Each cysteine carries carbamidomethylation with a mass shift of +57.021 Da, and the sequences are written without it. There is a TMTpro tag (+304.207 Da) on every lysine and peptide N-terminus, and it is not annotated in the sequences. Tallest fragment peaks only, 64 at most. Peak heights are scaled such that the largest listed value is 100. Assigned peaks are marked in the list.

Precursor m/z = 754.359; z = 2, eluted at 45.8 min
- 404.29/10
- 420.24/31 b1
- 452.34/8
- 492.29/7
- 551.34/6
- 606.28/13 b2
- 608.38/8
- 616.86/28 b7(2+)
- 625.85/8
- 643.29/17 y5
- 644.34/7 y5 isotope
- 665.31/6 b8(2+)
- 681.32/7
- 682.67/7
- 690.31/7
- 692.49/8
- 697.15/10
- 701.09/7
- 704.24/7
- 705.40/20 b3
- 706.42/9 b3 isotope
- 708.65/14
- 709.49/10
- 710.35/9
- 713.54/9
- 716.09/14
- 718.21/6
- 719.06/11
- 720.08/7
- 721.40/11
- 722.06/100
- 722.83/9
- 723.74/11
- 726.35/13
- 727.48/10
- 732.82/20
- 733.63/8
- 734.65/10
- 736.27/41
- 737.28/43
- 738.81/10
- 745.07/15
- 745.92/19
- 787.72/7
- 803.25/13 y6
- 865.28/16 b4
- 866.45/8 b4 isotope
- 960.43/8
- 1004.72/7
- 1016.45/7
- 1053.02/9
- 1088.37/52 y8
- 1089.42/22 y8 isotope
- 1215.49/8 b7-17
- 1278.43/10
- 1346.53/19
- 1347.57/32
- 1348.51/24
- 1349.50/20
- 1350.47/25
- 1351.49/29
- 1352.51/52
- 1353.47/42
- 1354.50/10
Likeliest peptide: DWVCPNRPC [almost certain]
Molecular formula: C58[13C]7H99N17[15N]2O18S2; Theoretical neutral mass: 1506.7032 Da; Bonds covered: 6 of 8; Order taken from the database: P5-R7

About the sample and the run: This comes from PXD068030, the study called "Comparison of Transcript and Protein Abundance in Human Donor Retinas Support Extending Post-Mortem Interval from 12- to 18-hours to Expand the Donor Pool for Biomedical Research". Sample: Homo sapiens. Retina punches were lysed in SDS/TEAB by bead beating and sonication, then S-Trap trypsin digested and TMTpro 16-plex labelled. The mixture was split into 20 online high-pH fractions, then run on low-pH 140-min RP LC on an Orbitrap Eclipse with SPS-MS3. Recorded for this sample: material: retina (macular punch inferior to fovea); mixed in multiplex: post-mortem interval 12 h and 18 h, 7 donors; fraction: high pH fraction 23% acetonitrile. The proteins were cleaved with trypsin. Note that the data were acquired on Orbitrap Eclipse with CID fragmentation. The fragment scans are low resolution (about ±0.5 m/z).